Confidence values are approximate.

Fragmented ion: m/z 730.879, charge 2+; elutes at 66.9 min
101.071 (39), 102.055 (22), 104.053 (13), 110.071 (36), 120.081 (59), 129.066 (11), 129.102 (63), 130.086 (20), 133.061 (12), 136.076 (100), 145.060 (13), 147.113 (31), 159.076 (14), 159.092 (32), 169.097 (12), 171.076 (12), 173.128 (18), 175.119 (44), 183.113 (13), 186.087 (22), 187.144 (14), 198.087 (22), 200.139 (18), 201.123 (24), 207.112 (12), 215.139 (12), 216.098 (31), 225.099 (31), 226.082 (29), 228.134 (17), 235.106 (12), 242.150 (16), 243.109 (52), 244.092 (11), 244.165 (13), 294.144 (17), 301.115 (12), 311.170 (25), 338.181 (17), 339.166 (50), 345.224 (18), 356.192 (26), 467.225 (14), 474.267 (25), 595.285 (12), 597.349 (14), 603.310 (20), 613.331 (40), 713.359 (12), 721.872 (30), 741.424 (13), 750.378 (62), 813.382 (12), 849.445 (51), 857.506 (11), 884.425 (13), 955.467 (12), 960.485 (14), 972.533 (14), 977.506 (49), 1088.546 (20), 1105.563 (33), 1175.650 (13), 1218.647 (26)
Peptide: QNLQQVFEEAVR (very strong, 99%)
Chemical formula: C63H101N19O21 | Calculated mass: 1459.7419 Da | Bonds covered: 9 of 11 | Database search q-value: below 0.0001 | Organism: Drosophila melanogaster | Stretches of unproven order: Q1-N2, A10-V11
Identified fragments:
101.071 39 a1
102.055 22 imm(E)
104.053 13 n/a
110.071 36 n/a
120.081 59 imm(F)
129.066 11 n/a
129.102 63 n/a
130.086 20 n/a
133.061 12 n/a
136.076 100 n/a
145.060 13 n/a
147.113 31 n/a
159.076 14 n/a
159.092 32 n/a
169.097 12 n/a
171.076 12 n/a
173.128 18 n/a
175.119 44 y1
183.113 13 n/a
186.087 22 n/a
187.144 14 n/a
198.087 22 n/a
200.139 18 internal-NL-CO
201.123 24 n/a
207.112 12 n/a
215.139 12 n/a
216.098 31 n/a
225.099 31 b2-H2O
226.082 29 b2-NH3
228.134 17 internal-NL
235.106 12 n/a
242.150 16 internal-LQ
243.109 52 b2
244.092 11 n/a
244.165 13 n/a
294.144 17 n/a
301.115 12 n/a
311.170 25 n/a
338.181 17 b3-H2O
339.166 50 b3-NH3
345.224 18 y3
356.192 26 b3
467.225 14 b4-NH3
474.267 25 y4
595.285 12 b5-NH3
597.349 14 n/a
603.310 20 y5
613.331 40 n/a
713.359 12 n/a
721.872 30 precursor-H2O++
741.424 13 n/a
750.378 62 y6
813.382 12 n/a
849.445 51 y7
857.506 11 n/a
884.425 13 n/a
955.467 12 n/a
960.485 14 y8-NH3
972.533 14 n/a
977.506 49 y8
1088.546 20 y9-NH3
1105.563 33 y9
1175.650 13 n/a
1218.647 26 y10

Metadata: The sample was sourced from Drosophila melanogaster. Proteolysis was carried out with trypsin. Data were collected with HCD fragmentation on Q Exactive.